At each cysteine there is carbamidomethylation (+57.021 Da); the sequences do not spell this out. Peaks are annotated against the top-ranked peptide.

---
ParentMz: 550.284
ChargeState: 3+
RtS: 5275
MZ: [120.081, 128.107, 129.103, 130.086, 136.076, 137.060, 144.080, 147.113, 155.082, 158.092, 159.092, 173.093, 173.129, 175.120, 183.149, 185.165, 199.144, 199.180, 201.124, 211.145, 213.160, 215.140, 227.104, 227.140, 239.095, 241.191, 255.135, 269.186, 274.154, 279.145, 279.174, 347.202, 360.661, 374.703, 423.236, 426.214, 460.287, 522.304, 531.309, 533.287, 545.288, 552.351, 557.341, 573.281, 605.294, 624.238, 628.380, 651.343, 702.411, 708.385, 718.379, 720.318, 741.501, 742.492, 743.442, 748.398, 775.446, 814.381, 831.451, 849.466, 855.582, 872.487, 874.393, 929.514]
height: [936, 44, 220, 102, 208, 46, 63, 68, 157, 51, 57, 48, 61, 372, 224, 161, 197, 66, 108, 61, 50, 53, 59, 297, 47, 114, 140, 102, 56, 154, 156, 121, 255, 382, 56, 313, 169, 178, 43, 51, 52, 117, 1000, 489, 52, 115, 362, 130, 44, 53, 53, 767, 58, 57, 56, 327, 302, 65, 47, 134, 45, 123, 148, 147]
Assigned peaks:
- y1 +R, 175.120
- y3 +TA, 347.202
- y4 +L, 460.287
- y5 +P, 557.341
- y5(2+), 279.174
- y6 +A, 628.380
- y7 +F, 775.446
- y9 +PG, 929.514
- b2 +[+27.9949]-LH, 279.145
- b3 +F, 426.214
- b4 +F, 573.281
- b5 +M[+15.9949], 720.318
- b5(2+), 360.661
- b7 +PG, 874.393
- y1-NH3, 158.092
- a4, 545.288
- internal PG, 155.082
- internal TA, 173.093
- internal PL-CO, 183.149
- internal PL, 211.145
- internal LT, 215.140
- imm(F), 120.081
Possible peptides:
1) [+27.9949]-LHFFM[+15.9949]PGFAPLTAR, 90%
PTMs: formylation on the N-terminus and oxidation on M5; Share of listed intensity explained: 59%; Bonds covered: 10 of 13; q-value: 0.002; Residues whose order the peaks leave open: L1-H2, P6-G7, T12-A13

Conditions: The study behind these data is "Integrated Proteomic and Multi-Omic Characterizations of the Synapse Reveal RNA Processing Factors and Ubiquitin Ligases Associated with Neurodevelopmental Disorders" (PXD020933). The study covers Homo sapiens and Mus musculus. Sample details: strain: hiPSC-derived induced neurons; material: induced neurons; time: 3 weeks; extract: postsynaptic density fraction. Digest: trypsin. Spectra were recorded on Q Exactive using HCD fragmentation.